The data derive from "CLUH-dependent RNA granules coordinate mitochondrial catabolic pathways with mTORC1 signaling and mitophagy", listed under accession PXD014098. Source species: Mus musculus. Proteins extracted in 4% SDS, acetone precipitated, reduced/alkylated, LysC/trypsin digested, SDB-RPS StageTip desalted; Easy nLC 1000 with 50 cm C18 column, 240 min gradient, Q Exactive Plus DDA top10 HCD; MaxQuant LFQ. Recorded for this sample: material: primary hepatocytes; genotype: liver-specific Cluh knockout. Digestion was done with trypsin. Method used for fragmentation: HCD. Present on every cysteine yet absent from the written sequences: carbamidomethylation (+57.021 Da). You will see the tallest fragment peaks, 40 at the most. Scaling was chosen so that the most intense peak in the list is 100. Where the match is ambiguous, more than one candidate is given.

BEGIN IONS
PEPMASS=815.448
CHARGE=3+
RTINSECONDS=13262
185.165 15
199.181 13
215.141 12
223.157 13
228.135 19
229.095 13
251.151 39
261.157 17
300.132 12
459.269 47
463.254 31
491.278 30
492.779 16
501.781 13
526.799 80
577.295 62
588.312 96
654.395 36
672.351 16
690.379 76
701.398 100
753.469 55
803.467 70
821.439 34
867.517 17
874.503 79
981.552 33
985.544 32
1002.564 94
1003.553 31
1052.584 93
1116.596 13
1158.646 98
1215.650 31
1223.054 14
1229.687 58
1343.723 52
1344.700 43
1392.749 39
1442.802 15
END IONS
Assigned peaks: y2 261.157; y4 463.254; y5 577.295; y6 690.379; y7 803.467; y8 874.503; y9 1002.564; y9++ 501.781; y11 1158.646; y12 1229.687; y13 1392.749; b6 654.395; b7 753.469; b8 867.517; b9 981.552; b9++ 491.278; b10 1052.584; b10++ 526.799; b11 1215.650; b13 1343.723; b13++ 672.351; b14 1442.802; b16++ 821.439; y9-NH3 985.544; y9-H2O++ 492.779; internal VQ 228.135; internal NN 229.095; internal NNA 300.132
Call: GRLDVLVNNAYAGVQAILNTTNK [high]
PTMs: none
Formula: C106H178N32O34
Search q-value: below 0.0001
Protein: Dehydrogenase/reductase SDR family member 1 (Dhrs1, Q99L04)
Protein positions: 84-106
Order not shown by the fragments: G1-L6, N22-K23